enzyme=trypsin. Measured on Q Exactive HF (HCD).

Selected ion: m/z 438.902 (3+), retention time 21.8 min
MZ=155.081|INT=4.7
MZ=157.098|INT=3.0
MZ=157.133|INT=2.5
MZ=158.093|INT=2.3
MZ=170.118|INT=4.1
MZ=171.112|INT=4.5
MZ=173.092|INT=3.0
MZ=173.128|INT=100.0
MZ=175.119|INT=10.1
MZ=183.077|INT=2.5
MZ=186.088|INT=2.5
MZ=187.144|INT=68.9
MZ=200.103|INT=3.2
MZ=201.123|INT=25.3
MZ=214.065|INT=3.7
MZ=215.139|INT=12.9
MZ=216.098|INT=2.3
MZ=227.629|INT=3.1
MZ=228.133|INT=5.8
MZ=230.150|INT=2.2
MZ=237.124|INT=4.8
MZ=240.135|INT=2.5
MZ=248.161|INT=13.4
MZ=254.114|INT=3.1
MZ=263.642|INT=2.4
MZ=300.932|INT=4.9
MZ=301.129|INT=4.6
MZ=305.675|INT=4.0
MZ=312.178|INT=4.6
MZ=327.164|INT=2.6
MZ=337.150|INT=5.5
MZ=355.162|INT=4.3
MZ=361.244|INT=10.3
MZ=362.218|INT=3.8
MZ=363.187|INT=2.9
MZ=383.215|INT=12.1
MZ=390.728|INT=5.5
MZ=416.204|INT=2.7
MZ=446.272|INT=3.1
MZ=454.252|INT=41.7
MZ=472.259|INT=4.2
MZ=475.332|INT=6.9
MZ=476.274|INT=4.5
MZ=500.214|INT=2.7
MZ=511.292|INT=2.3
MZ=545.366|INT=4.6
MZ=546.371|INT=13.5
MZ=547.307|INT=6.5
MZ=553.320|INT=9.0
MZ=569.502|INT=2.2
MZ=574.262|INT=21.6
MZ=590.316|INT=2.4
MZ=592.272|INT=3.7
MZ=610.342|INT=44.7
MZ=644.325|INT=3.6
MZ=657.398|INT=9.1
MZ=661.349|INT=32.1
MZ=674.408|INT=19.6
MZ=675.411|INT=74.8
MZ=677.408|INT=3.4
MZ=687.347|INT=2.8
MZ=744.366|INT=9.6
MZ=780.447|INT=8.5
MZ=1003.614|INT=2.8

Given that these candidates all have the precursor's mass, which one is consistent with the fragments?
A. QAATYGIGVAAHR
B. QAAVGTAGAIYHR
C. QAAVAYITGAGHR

Option A, QAATYGIGVAAHR.

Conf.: 99%
What each peak is:
175.119 y1
312.178 y2
383.215 y3
454.252 y4
227.629 y4^2
553.320 y5
610.342 y6
305.675 y6^2
362.218 y7^2
780.447 y8
390.728 y8^2
472.259 y9^2
200.103 b2
592.272 b6
158.093 y1-17
183.077 b2-17
254.114 b3-17
355.162 b4-17
574.262 b6-18
687.347 b7-18
744.366 b8-18
228.133 internal GIG